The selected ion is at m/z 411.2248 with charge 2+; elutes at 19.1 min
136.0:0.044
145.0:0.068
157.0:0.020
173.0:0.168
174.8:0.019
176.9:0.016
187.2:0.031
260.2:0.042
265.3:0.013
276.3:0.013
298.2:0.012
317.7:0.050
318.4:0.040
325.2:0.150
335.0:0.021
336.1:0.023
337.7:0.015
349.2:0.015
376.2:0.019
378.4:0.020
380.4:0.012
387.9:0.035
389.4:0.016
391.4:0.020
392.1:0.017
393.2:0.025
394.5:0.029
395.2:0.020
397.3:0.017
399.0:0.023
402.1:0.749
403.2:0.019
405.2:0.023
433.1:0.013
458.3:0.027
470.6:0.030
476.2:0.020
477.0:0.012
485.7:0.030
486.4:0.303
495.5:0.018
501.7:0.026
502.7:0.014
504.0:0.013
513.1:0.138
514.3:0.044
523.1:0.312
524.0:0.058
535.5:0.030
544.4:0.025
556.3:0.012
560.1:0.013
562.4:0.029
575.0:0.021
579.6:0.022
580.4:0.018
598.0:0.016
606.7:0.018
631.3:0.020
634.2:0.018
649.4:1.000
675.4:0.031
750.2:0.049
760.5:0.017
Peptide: ATYPEIK
Posterior probability: 99%
Mods: none
Formula: C38H60N8O12
Calculated mass: 820.4331 Da
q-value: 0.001
Neutral mass: 820.435 Da
Specificity: one end was not made by the enzyme
Order not shown by the fragments: A1-T2, P4-E5
Fragment annotation: 260.2 (y(2)); 486.4 (y(4)); 649.4 (y(5)); 325.2 (y(5)^2+); 173.0 (b(2)); 336.1 (b(3)); 562.4 (b(5)); 675.4 (b(6)); 544.4 (b(5)-H2O); 402.1 (p-H2O^2+)

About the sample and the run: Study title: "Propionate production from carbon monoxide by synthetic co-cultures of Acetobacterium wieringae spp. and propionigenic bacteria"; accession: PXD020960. Species in the dataset: Acetobacterium wieringae and Anaerotignum neopropionicum DSM 3847. The digesting enzyme was trypsin. Recorded with CID fragmentation (instrument: LTQ Orbitrap). Fragment m/z values are accurate only to about 0.5.